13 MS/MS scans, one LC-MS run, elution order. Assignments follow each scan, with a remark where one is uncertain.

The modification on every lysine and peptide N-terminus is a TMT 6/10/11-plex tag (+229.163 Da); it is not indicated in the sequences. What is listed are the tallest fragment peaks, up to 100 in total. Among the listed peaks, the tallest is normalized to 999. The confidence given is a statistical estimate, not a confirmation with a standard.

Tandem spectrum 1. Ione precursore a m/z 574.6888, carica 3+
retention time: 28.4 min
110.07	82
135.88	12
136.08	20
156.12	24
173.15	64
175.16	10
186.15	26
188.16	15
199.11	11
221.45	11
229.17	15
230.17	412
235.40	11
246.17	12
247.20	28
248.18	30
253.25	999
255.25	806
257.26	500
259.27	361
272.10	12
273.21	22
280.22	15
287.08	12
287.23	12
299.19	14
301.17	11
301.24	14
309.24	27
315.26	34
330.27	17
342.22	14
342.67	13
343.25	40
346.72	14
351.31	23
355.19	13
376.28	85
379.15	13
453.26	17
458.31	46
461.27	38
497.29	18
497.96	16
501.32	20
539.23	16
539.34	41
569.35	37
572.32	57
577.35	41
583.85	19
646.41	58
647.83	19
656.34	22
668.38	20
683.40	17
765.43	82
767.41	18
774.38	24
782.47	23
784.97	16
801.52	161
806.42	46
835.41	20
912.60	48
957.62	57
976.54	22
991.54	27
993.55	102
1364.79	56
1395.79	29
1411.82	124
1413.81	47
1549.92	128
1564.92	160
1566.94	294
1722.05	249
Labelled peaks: 136.08 (immonium Y); 230.17 (cleaved tag); 376.28 (y1); 461.27 (y5^2+); 539.34 (y2); 583.85 (b6-NH3^2+); 668.38 (y3); 765.43 (y4); 801.52 (b3); 957.62 (b4); 1722.05 (precursor)
Putative IDs:
1. KVDRPEYK	fairly confident, 90%
PTMs: only the fixed ones; Chemical formula: C70[13C]12H135N16[15N]3O20; Bonds covered: 5 of 7; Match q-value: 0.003; Order not shown by the fragments: K1-D3

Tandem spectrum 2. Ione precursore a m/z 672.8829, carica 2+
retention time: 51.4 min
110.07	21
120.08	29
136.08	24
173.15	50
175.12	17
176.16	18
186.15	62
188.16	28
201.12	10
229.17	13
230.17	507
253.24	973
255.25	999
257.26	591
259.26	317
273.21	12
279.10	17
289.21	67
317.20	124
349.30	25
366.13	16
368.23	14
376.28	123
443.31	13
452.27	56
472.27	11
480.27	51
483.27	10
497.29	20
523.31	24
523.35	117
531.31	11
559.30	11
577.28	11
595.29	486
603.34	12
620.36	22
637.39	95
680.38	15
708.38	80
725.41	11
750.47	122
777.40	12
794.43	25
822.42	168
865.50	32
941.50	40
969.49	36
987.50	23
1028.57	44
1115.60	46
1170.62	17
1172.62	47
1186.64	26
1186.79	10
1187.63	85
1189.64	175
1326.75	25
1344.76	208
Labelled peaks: 120.08 (immonium F); 136.08 (immonium Y); 230.17 (cleaved tag); 289.21 (a1); 317.20 (b1); 376.28 (y1); 452.27 (a2); 480.27 (b2); 523.35 (y2); 577.28 (b3-H2O); 595.29 (b3); 620.36 (y3-NH3); 637.39 (y3); 680.38 (a4); 708.38 (b4); 750.47 (y4); 794.43 (a5); 822.42 (b5); 865.50 (y5); 941.50 (a6); 969.49 (b6); 1028.57 (y6); 1344.76 (precursor)
Putative IDs:
1. SYDLNFK	confident, 99%
PTMs: only the fixed ones; Chemical formula: C57[13C]8H99N11[15N]2O17; Bonds covered: 6 of 6; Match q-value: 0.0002; Order not shown by the fragments: none

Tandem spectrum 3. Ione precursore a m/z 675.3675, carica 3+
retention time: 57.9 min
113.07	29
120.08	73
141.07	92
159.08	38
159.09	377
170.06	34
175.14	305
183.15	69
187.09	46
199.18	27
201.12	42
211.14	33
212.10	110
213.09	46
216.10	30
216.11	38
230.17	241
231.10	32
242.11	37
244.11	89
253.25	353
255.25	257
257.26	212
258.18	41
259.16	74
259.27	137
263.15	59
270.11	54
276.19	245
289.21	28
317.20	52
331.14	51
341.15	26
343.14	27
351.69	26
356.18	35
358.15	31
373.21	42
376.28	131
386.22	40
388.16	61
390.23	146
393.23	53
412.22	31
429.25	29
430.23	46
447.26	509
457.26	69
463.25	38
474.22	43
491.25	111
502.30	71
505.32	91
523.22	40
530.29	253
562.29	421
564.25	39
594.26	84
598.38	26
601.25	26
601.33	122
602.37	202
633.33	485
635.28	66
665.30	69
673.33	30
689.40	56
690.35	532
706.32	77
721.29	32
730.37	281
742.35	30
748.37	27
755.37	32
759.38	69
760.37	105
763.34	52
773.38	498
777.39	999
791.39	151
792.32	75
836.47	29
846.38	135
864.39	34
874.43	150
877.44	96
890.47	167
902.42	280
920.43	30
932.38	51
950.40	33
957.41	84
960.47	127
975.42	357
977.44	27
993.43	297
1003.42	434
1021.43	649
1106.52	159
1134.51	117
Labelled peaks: 120.08 (immonium F); 230.17 (cleaved tag); 376.28 (y1); 393.23 (b1); 502.30 (a2); 505.32 (y2); 530.29 (b2); 601.33 (b3); 602.37 (y3); 689.40 (y4); 730.37 (b4); 836.47 (y5); 877.44 (b5); 960.47 (b6-H2O)
Putative IDs:
1. YHAEFTPLFSPEK	fairly confident, 90%
PTMs: only the fixed ones; Chemical formula: C91[13C]8H144N18[15N]2O25; Bonds covered: 10 of 12; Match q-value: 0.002; Order not shown by the fragments: T6-L8

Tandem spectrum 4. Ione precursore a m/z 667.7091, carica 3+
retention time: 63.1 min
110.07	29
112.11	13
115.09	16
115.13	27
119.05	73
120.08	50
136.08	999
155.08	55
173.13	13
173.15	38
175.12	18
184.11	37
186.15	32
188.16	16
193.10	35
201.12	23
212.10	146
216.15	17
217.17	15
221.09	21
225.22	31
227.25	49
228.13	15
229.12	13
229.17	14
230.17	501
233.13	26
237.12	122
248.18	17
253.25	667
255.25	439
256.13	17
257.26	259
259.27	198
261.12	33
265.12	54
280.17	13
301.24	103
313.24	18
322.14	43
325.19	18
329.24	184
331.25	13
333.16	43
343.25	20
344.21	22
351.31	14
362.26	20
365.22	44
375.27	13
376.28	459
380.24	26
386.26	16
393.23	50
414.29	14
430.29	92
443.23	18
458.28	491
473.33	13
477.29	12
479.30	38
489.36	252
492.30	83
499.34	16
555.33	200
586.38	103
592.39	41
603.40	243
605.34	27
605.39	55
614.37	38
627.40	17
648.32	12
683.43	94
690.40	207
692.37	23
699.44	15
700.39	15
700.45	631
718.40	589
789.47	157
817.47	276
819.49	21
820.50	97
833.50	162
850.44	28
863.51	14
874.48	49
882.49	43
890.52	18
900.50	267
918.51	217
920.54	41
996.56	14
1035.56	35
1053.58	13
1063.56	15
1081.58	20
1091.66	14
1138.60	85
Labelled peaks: 136.08 (immonium Y); 173.13 (int(VT-CO)); 184.11 (int(PN-CO)); 193.10 (int(YG-CO)); 201.12 (int(VT)); 212.10 (int(PN)); 221.09 (int(YG)); 228.13 (int(NL)); 230.17 (cleaved tag); 233.13 (int(PY-CO)); 237.12 (int(TY-CO)); 261.12 (int(PY)); 265.12 (int(TY)); 301.24 (a1); 322.14 (int(TYG)); 325.19 (int(PNL)); 329.24 (b1); 376.28 (y1); 430.29 (a2); 458.28 (b2); 489.36 (y2); 555.33 (b3); 586.38 (y3-NH3); 603.40 (y3); 683.43 (y4-NH3); 690.40 (a4); 700.39 (b4-H2O); 700.45 (y4); 718.40 (b4); 789.47 (a5); 817.47 (b5); 863.51 (y5); 890.52 (a6); 900.50 (b6-H2O); 918.51 (b6); 920.54 (y6); 1053.58 (a7); 1063.56 (b7-H2O); 1081.58 (b7); 1138.60 (b8)
Putative IDs:
1. VEPYVTYGYPNLK	confident, 99%
PTMs: only the fixed ones; Chemical formula: C90[13C]8H147N17[15N]2O25; Bonds covered: 12 of 12; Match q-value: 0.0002; Order not shown by the fragments: none

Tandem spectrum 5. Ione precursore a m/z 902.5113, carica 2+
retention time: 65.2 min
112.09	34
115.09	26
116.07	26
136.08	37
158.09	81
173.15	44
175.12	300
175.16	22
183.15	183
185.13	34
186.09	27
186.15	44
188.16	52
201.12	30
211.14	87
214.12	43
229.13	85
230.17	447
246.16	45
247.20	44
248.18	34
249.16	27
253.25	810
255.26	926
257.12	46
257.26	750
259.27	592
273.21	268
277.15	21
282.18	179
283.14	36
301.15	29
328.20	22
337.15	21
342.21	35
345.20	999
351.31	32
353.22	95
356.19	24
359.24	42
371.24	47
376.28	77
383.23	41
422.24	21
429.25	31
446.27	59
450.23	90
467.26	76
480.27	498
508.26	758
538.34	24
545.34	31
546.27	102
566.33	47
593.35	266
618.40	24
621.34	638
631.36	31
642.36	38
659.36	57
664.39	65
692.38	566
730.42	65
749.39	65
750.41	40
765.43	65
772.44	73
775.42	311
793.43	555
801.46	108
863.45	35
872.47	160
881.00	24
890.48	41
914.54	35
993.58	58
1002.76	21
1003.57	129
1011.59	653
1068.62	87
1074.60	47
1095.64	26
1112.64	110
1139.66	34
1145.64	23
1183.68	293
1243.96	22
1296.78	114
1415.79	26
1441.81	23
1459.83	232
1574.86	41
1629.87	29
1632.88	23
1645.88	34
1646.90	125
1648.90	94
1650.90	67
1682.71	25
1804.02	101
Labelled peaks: 112.09 (immonium R-NH3); 136.08 (immonium Y); 158.09 (y1-NH3); 175.12 (y1); 183.15 (int(PI-CO)); 185.13 (int(LA)); 186.09 (int(AN)); 201.12 (int(SL)); 211.14 (int(PI)); 214.12 (int(NV)); 229.13 (y2-NH3); 230.17 (cleaved tag); 246.16 (y2); 249.16 (int(YL-CO)); 257.12 (int(AAN)); 277.15 (int(YL)); 282.18 (int(PIA)); 283.14 (int(NVS-H2O)); 301.15 (int(NVS)); 342.21 (y3-NH3); 345.20 (b1); 353.22 (int(PIAA)); 356.19 (int(AANV)); 359.24 (y3); 383.23 (int(LATP)); 429.25 (y4-NH3); 446.27 (y4); 467.26 (int(PIAAN)); 480.27 (a2); 508.26 (b2); 545.34 (y5); 566.33 (int(PIAANV)); 593.35 (a3); 621.34 (b3); 642.36 (y6-NH3); 664.39 (a4); 692.38 (b4); 730.42 (y7); 765.43 (a5); 775.42 (b5-H2O); 793.43 (b5); 801.46 (y8); 872.47 (b6-H2O); 890.48 (b6); 914.54 (y9); 993.58 (y10-H2O); 1003.57 (b7); 1011.59 (y10); 1074.60 (b8); 1112.64 (y11); 1145.64 (b9); 1183.68 (y12); 1441.81 (y14-H2O); 1459.83 (y14); 1804.02 (precursor)
Putative IDs:
1. DYLATPIAANVSLAR	confident, 99%
PTMs: only the fixed ones; Chemical formula: C78[13C]4H135N20[15N]O24; Bonds covered: 14 of 14; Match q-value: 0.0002; Order not shown by the fragments: none

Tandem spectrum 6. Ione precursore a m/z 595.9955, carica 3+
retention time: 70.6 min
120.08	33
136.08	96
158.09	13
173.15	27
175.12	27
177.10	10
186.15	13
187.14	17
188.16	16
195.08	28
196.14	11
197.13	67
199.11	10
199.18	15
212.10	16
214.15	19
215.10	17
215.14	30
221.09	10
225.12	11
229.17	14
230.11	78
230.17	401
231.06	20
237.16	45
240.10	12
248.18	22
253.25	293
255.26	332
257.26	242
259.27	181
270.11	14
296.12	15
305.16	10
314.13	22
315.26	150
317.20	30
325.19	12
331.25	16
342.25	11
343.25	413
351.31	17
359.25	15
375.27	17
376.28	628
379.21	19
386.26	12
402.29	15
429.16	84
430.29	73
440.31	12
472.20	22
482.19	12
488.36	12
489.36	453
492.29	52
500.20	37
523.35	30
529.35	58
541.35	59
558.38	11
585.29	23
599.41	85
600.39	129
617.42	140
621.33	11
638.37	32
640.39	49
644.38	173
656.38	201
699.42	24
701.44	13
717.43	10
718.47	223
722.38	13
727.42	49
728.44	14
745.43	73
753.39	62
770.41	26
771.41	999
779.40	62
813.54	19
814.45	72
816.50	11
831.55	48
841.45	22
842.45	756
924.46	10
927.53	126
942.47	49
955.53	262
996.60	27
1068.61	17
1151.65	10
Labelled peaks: 120.08 (immonium F); 136.08 (immonium Y); 158.09 (y1-NH3); 175.12 (y1); 230.17 (cleaved tag); 305.16 (y2-NH3); 317.20 (b1); 379.21 (y3); 402.29 (a2); 430.29 (b2); 492.29 (y4); 529.35 (b3); 621.33 (y5); 644.38 (b4); 717.43 (a5); 722.38 (y6); 727.42 (b5-H2O); 745.43 (b5); 779.40 (y7); 924.46 (y8-H2O); 942.47 (y8)
Putative IDs:
1. SLVDTVYGTELGFR	fairly confident, 90%
PTMs: only the fixed ones; Chemical formula: C78[13C]4H129N18[15N]O25; Bonds covered: 12 of 13; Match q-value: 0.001; Order not shown by the fragments: G12-F13
Looks chimeric with: LPTDDALLTQIK (3+), giving 376.28 (y1); 440.31 (b2); 489.36 (y2); 541.35 (b3); 617.42 (y3); 656.38 (b4); 718.47 (y4); 771.41 (b5); 831.55 (y5); 842.45 (b6); 955.53 (b7); 1068.61 (b8)

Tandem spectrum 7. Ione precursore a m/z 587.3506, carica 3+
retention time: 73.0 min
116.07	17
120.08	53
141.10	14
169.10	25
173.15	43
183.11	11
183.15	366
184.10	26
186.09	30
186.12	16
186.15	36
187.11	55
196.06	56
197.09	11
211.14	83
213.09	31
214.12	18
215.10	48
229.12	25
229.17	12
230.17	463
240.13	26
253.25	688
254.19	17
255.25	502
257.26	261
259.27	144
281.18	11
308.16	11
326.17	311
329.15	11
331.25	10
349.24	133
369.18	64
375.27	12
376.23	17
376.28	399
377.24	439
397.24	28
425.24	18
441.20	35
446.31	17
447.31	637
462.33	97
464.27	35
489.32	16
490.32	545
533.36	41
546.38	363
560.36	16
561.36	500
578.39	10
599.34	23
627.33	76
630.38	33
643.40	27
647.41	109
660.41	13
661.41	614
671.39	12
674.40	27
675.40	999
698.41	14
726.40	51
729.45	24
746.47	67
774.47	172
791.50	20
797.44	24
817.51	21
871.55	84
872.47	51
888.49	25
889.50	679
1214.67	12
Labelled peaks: 120.08 (immonium F); 183.15 (int(PI-CO)); 186.09 (int(AN)); 186.12 (int(NV-CO)); 187.11 (int(VD-CO)); 211.14 (int(PI)); 213.09 (int(DP)); 214.12 (int(NV)); 215.10 (int(VD)); 229.12 (int(ID)); 230.17 (cleaved tag); 326.17 (int(DPI)); 329.15 (int(NVD)); 349.24 (a1); 376.28 (y1); 377.24 (b1); 425.24 (int(VDPI)); 441.20 (int(DPID)); 447.31 (y2); 462.33 (a2); 490.32 (b2); 533.36 (a3); 546.38 (y3); 561.36 (b3); 643.40 (y4-H2O); 647.41 (a4); 661.41 (y4); 675.40 (b4); 746.47 (a5); 774.47 (b5); 871.55 (y6); 872.47 (b6-NH3); 889.50 (b6); 1214.67 (b9)
Putative IDs:
1. FLANVDPIDVAK	confident, 99%
PTMs: only the fixed ones; Chemical formula: C76[13C]8H136N16[15N]2O22; Bonds covered: 10 of 11; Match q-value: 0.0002; Order not shown by the fragments: P7-I8

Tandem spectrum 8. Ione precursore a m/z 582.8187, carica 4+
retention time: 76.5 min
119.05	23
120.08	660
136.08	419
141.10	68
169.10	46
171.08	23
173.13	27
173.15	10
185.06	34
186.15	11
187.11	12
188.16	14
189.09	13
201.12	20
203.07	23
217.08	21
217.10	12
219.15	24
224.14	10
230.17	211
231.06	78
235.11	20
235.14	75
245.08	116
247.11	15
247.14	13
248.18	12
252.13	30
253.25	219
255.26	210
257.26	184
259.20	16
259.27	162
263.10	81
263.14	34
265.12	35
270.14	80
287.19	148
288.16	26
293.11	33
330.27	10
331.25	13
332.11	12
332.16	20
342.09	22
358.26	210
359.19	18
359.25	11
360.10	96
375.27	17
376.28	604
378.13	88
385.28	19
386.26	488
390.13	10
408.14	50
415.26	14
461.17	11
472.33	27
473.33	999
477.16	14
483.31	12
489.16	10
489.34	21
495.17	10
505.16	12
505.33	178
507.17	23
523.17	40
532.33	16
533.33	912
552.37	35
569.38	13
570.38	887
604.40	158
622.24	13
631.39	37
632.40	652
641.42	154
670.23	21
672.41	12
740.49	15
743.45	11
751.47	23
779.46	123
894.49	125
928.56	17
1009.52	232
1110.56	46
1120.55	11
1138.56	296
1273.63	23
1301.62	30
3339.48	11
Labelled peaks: 120.08 (immonium F); 136.08 (immonium Y); 141.10 (int(AP-CO)); 169.10 (int(AP)); 171.08 (int(ST-H2O)); 173.13 (int(TV-CO)); 187.11 (int(VS)); 189.09 (int(ST)); 201.12 (int(TV)); 203.07 (int(DD-CO)); 217.08 (int(DE-CO)); 219.15 (int(VF-CO)); 230.17 (cleaved tag); 231.06 (int(DD)); 235.11 (int(FD-CO)); 235.14 (int(YV-CO)); 245.08 (int(DE)); 247.14 (int(VF)); 259.20 (a1); 263.10 (int(FD)); 263.14 (int(YV)); 265.12 (int(EY-CO)); 270.14 (int(VST-H2O)); 287.19 (b1); 288.16 (int(VST)); 293.11 (int(EY)); 342.09 (int(DDE-H2O)); 358.26 (a2); 359.19 (int(STVA)); 359.25 (y1-NH3); 360.10 (int(DDE)); 376.28 (y1); 378.13 (int(FDD)); 386.26 (b2); 390.13 (int(DEY-H2O)); 408.14 (int(DEY)); 473.33 (y2); 505.33 (a3); 507.17 (int(FDDE)); 523.17 (int(DDEY)); 533.33 (b3); 552.37 (y3-H2O); 570.38 (y3); 604.40 (a4); 632.40 (b4); 641.42 (y4); 740.49 (y5); 751.47 (a5); 779.46 (b5); 894.49 (b6); 928.56 (y7); 1009.52 (b7); 1110.56 (a8); 1120.55 (b8-H2O); 1138.56 (b8); 1273.63 (a9); 1301.62 (b9)
Putative IDs:
1. GVFVFDDEYVSTVAPPK	confident, 99%
PTMs: only the fixed ones; Chemical formula: C104[13C]8H168N20[15N]2O31; Bonds covered: 15 of 16; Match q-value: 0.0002; Order not shown by the fragments: S11-T12

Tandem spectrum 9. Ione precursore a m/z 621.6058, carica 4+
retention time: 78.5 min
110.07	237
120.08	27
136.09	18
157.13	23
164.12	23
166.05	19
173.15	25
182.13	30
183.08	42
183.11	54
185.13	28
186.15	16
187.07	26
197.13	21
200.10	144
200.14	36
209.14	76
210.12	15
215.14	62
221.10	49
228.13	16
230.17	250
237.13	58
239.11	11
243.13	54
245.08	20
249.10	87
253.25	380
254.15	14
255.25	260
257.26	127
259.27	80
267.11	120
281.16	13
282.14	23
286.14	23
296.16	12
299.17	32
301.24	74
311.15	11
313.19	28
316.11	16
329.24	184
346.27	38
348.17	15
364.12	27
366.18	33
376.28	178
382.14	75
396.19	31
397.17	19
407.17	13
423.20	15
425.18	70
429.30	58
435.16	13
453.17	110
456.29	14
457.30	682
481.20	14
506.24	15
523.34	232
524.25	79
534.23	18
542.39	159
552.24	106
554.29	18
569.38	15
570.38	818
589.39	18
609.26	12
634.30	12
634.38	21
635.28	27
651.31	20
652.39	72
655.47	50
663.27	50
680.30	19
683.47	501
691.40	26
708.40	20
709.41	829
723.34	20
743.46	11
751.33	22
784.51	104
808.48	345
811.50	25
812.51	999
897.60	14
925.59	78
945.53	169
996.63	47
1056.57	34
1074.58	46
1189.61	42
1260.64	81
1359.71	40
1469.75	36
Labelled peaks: 110.07 (immonium H); 120.08 (immonium F); 157.13 (int(IA-CO)); 185.13 (int(IA)); 187.07 (int(AD)); 200.10 (int(AQ)); 200.14 (int(QV-CO)); 209.14 (int(HV-CO)); 215.14 (int(LE-CO)); 228.13 (int(QV)); 230.17 (cleaved tag); 237.13 (int(HV)); 239.11 (int(EH-CO)); 243.13 (int(LE)); 245.08 (int(DE)); 249.10 (int(EH-H2O)); 267.11 (int(EH)); 286.14 (int(VAD)); 299.17 (int(AQV)); 301.24 (a1); 313.19 (int(IAQ)); 316.11 (int(ADE)); 329.24 (b1); 348.17 (int(EHV-H2O)); 364.12 (int(DEH-H2O)); 366.18 (int(EHV)); 376.28 (y1); 382.14 (int(DEH)); 423.20 (int(EHVG)); 429.30 (a2); 453.17 (int(ADEH)); 457.30 (b2); 481.20 (int(DEHV)); 523.34 (y2); 542.39 (a3); 570.38 (b3); 634.38 (y3-H2O); 652.39 (y3); 655.47 (a4); 683.47 (b4); 691.40 (y4-H2O); 709.41 (y4); 784.51 (a5); 808.48 (y5); 812.51 (b5); 897.60 (a6); 925.59 (b6); 945.53 (y6); 996.63 (b7); 1056.57 (y7-H2O); 1074.58 (y7); 1189.61 (y8); 1260.64 (y9); 1359.71 (y10); 1469.75 (y11-H2O)
Putative IDs:
1. VQLLEIAQVADEHVGEFK	confident, 99%
PTMs: only the fixed ones; Chemical formula: C107[13C]8H185N25[15N]2O33; Bonds covered: 17 of 17; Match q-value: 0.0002; Order not shown by the fragments: none

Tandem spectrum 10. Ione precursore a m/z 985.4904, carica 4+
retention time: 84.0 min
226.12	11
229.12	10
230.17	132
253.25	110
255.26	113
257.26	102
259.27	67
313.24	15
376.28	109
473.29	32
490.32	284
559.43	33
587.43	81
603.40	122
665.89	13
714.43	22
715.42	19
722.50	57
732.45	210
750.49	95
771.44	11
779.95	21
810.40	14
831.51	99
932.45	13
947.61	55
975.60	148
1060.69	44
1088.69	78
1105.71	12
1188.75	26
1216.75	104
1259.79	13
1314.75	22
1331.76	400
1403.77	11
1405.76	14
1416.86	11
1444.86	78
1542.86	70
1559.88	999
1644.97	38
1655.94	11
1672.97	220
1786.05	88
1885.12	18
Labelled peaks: 230.17 (cleaved tag); 932.45 (b7)
Putative IDs:
1. SSANVEDLAGM(ox)SAAGLYESIPNVSPSNPTVFADAVGR	tentative, 60%
2. something else	tentative, 40%

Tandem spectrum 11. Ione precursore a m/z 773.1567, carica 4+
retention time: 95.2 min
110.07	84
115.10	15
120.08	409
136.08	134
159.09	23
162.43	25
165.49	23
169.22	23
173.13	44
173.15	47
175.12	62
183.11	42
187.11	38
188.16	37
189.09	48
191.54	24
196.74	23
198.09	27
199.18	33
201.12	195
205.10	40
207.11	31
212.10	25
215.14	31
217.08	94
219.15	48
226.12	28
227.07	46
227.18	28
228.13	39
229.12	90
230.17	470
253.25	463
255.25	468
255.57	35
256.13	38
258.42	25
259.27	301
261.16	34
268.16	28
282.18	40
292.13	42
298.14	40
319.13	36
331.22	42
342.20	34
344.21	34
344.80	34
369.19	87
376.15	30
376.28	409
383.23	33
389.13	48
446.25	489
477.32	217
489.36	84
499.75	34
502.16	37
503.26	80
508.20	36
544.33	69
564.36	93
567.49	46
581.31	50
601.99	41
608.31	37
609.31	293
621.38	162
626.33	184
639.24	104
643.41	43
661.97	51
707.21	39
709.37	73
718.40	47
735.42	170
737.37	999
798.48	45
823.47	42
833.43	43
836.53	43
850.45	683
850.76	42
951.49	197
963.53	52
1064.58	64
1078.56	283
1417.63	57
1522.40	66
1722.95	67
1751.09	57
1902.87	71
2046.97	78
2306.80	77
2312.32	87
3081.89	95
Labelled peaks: 120.08 (immonium F); 136.08 (immonium Y); 173.13 (int(IS-CO)); 183.11 (int(IS-H2O)); 187.11 (int(VS)); 189.09 (int(ST)); 199.18 (int(LI-CO)); 201.12 (int(IS)); 205.10 (int(GF)); 215.14 (int(LT)); 217.08 (int(SE)); 227.18 (int(LI)); 229.12 (int(ID)); 230.17 (cleaved tag); 292.13 (int(YQ)); 331.22 (b1); 342.20 (int(LID)); 376.28 (y1); 389.13 (int(SEDG)); 446.25 (b2); 477.32 (y2); 564.36 (y3); 581.31 (a3); 609.31 (b3); 621.38 (y4); 709.37 (a4); 718.40 (y5-NH3); 735.42 (y5); 737.37 (b4); 833.43 (b5-NH3); 850.45 (b5); 951.49 (y7); 963.53 (b6); 1064.58 (y8); 1078.56 (b7)
Putative IDs:
1. TDYQLIDISEDGFVSLLTDNGSTK	confident, 99%
PTMs: only the fixed ones; Chemical formula: C130[13C]8H219N29[15N]2O48; Bonds covered: 14 of 23; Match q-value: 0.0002; Order not shown by the fragments: I8-L16, T18-D19

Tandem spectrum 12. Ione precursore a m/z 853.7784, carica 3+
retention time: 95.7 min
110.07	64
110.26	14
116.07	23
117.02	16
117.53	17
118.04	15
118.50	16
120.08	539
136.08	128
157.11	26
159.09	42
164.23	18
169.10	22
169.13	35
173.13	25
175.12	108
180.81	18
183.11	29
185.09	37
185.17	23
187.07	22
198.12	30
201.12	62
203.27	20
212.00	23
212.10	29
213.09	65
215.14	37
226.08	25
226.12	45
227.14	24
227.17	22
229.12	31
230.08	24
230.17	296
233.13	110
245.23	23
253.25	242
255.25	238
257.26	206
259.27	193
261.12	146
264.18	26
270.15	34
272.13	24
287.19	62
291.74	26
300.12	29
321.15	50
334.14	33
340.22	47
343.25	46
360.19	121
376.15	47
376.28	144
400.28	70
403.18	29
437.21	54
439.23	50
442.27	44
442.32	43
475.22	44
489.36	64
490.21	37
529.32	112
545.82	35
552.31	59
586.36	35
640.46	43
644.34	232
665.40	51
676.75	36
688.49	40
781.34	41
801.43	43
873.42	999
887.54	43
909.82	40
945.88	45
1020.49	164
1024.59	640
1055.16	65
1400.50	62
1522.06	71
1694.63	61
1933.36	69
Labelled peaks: 120.08 (immonium F); 136.08 (immonium Y); 157.11 (y1-H2O); 173.13 (int(LS-CO)); 175.12 (y1); 183.11 (int(LS-H2O)); 185.09 (int(DP-CO)); 201.12 (int(LS)); 213.09 (int(DP)); 215.14 (int(LT)); 227.17 (int(IL)); 229.12 (int(ID)); 230.08 (int(DN)); 230.17 (cleaved tag); 233.13 (int(PY-CO)); 261.12 (int(PY)); 287.19 (b1); 321.15 (y2-NH3); 360.19 (int(PYV)); 376.15 (int(DPY)); 400.28 (b2); 403.18 (int(SSID)); 439.23 (y3); 475.22 (int(DPYV)); 529.32 (b3); 552.31 (y4); 586.36 (int(PYVIL)); 644.34 (b4); 665.40 (y5); 873.42 (b6); 1020.49 (b7); 1024.59 (y8)
Putative IDs:
1. GLEDNDFLSSIDPYVILTYR	confident, 99%
PTMs: only the fixed ones; Chemical formula: C114[13C]4H180N25[15N]O37; Bonds covered: 11 of 19; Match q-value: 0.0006; Order not shown by the fragments: N5-D6, L8-D12, P13-V15, T18-Y19

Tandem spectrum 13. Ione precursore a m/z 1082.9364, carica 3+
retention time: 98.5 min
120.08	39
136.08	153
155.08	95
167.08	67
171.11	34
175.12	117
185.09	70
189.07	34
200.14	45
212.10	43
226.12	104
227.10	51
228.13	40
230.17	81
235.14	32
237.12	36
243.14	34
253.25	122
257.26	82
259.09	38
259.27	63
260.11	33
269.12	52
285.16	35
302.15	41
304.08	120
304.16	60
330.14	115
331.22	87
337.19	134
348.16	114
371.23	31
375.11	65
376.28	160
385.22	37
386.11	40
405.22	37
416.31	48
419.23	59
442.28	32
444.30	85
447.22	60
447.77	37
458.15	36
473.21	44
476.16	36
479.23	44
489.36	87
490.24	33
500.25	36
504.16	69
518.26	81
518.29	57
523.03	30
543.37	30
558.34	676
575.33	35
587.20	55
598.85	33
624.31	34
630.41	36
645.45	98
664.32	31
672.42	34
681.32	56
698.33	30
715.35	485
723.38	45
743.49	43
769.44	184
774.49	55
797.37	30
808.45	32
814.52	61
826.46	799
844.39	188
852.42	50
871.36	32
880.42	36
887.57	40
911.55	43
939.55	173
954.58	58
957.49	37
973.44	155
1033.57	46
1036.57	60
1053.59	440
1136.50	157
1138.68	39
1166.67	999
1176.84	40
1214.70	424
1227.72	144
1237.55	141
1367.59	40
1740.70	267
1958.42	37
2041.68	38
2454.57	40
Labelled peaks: 136.08 (immonium Y); 230.17 (cleaved tag); 376.28 (y1); 489.36 (y2); 543.37 (b3); 630.41 (b4); 645.45 (y4); 743.49 (b5); 774.49 (y5); 814.52 (b6); 887.57 (y6); 954.58 (b8-H2O); 1214.70 (b11); 1227.72 (y9)
Putative IDs:
1. ILSSIASAGNAIEELYGTPQDIEGVIK	fairly confident, 90%
PTMs: only the fixed ones; Chemical formula: C139[13C]8H242N32[15N]2O47; Bonds covered: 11 of 26; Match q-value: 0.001; Order not shown by the fragments: I1-S3, S7-A11, I12-T18, P19-D21, G24-V25

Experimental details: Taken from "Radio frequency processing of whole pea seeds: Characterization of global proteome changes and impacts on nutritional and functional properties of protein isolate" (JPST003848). The biological source of the sample is Lathyrus oleraceus subsp. oleraceus. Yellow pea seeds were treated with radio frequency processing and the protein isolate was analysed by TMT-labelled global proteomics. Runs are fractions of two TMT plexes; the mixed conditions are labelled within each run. Experimental condition: material: seed protein isolate. Protease for the digest: trypsin. Spectra from Q Exactive.